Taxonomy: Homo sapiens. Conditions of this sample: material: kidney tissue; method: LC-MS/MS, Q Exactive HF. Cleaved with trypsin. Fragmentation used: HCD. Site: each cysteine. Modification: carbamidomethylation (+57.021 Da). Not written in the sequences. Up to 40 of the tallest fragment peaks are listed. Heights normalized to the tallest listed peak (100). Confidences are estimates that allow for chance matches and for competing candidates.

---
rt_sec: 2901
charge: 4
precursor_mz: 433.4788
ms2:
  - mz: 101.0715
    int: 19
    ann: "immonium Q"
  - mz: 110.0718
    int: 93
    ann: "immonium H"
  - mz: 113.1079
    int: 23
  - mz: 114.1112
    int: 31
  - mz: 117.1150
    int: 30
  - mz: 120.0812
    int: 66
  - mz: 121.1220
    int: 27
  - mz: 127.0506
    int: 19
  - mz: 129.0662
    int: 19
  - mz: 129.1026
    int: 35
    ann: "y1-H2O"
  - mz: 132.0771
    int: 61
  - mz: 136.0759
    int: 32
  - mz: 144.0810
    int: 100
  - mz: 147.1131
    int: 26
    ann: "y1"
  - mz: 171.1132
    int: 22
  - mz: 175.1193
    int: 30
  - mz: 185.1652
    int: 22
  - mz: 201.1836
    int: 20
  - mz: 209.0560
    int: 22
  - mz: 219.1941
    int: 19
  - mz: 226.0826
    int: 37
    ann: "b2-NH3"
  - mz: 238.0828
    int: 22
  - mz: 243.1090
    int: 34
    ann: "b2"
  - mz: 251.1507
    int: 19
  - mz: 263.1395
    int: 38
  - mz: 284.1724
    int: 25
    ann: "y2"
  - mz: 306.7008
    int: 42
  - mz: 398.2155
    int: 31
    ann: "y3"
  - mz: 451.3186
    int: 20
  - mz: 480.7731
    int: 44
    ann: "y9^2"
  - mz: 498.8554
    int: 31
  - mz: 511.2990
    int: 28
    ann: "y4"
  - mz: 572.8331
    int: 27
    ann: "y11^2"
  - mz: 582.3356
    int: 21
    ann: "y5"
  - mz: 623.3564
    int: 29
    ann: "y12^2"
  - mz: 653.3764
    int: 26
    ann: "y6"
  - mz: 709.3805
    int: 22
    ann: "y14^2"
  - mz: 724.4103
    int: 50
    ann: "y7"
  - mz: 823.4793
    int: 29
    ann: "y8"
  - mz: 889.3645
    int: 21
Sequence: NQAGDTALHVAAALNHK (99%)
Theoretical neutral mass: 1729.8860 Da; Mass error: +0.1 ppm; Matched intensity: 44%; Bonds covered: 13 of 16; Stretches of unproven order: N1-Q2, G4-D5, A7-L8